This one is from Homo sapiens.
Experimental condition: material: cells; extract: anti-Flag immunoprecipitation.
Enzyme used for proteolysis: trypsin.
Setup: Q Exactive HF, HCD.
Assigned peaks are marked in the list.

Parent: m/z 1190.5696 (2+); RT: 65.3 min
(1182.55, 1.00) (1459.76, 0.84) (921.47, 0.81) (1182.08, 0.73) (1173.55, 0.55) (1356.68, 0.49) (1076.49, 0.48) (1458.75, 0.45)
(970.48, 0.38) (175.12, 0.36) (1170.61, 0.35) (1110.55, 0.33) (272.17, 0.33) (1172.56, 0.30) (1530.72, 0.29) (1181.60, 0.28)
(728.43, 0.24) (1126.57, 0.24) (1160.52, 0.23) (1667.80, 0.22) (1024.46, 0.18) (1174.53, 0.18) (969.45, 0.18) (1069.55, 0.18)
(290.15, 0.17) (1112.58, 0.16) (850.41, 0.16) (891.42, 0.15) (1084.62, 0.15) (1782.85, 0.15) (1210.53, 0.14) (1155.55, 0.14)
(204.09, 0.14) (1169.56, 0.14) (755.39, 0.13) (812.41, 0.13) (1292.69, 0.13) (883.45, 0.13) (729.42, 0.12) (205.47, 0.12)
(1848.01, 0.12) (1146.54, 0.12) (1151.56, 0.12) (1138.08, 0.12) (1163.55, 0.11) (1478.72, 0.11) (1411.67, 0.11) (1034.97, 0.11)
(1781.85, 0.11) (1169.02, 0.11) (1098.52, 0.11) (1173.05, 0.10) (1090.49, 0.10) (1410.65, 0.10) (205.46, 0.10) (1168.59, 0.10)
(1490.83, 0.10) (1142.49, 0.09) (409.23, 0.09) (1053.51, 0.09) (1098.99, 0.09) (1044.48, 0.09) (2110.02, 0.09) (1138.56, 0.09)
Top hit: none found